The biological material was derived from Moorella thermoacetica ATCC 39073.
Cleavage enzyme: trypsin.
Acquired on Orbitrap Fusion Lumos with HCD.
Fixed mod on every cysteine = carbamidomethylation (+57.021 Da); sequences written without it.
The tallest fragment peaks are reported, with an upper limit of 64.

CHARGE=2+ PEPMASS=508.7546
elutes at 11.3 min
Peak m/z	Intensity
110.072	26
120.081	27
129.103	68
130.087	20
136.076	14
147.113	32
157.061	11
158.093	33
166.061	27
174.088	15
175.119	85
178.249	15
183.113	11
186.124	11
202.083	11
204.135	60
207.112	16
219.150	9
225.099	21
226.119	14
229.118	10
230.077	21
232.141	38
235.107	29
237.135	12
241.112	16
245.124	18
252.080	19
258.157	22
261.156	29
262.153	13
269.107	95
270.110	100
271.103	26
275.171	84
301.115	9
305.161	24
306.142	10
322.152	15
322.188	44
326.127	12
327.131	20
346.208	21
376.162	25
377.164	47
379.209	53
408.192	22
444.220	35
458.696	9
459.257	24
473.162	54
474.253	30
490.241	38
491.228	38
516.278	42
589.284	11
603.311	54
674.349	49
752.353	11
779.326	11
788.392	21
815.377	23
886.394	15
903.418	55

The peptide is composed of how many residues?
Its length is 11 residues.

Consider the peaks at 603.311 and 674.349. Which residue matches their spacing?
That is a gap of 71.038, so it matches alanine (A) (residue mass 71.037).

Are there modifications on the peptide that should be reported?
Yes - deamidation on N2.

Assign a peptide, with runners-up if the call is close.
LN(deam)NASGPTGGK
Est. probability: 0.99
Not ruled out: none in contention

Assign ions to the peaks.
  129.103 y_1-H2O
  130.087 y_1-NH3
  147.113 y_1
  186.124 y_2-H2O
  204.135 y_2
  229.118 b_2
  261.156 y_3
  301.115 internal-N(deam)NA
  459.257 y_5
  516.278 y_6
  603.311 y_7
  674.349 y_8
  788.392 y_9
  886.394 y_10-NH3
  903.418 y_10

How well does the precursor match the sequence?
By calculation the m/z is 508.7540, which means an error of +1.2 ppm.

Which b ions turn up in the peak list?
b2.

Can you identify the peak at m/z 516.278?
You are looking at y_6 at m/z 516.278, which corresponds to the last 6 residues (GPTGGK), charge 1+.

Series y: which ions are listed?
y1, y2, y3, y5, y6, y7, y8, y9 and y10.